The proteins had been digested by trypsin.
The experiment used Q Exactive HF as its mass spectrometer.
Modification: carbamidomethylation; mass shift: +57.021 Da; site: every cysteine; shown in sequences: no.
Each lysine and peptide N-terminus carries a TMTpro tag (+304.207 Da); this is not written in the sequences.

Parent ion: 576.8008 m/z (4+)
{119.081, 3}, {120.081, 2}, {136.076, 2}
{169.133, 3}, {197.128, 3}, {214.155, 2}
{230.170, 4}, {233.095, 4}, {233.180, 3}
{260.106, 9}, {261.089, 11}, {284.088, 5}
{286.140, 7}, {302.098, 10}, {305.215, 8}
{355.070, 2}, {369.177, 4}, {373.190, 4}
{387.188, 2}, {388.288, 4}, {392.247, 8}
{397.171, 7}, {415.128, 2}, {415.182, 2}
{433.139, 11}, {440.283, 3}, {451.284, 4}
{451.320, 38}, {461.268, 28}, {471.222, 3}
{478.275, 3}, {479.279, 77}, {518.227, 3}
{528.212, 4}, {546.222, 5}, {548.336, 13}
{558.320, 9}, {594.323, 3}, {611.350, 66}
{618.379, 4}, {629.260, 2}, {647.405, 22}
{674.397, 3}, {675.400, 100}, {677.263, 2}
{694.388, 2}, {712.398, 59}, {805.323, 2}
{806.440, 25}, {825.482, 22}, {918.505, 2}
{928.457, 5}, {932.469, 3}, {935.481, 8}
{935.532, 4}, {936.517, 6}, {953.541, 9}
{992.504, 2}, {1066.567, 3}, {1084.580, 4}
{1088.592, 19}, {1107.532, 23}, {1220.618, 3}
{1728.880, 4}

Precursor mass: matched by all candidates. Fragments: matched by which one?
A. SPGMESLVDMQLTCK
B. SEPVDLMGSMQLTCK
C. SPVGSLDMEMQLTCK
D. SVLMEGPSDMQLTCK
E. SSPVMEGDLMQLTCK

E, SSPVMEGDLMQLTCK. b and y ions matched in the spectrum: 8 for A, 8 for B, 8 for C, 8 for D and 15 for E.

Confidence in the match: 99%
What each peak is: 169.13 [internal-PV-CO] | 197.13 [internal-PV] | 233.10 [internal-ME-CO] | 260.11 [internal-MQ] | 261.09 [internal-ME] | 284.09 [internal-EGD-H2O] | 286.14 [internal-GDL] | 302.10 [internal-EGD] | 305.22 [tag ion] | 373.19 [internal-LMQ] | 392.25 [b1] | 415.18 [internal-EGDL] | 433.14 [internal-MEGD] | 451.28 [a2] | 451.32 [y1] | 461.27 [b2-H2O] | 479.28 [b2] | 548.34 [a3] | 558.32 [b3-H2O] | 594.32 [y2-NH3] | 611.35 [y2] | 629.26 [internal-PVMEGD] | 647.41 [a4] | 675.40 [b4] | 694.39 [y3-H2O] | 712.40 [y3] | 806.44 [b5] | 825.48 [y4] | 935.48 [b6] | 935.53 [y5-H2O] | 936.52 [y5-NH3] | 953.54 [y5] | 992.50 [b7] | 1066.57 [y6-H2O] | 1084.58 [y6] | 1107.53 [b8] | 1220.62 [b9] | 1728.88 [y12]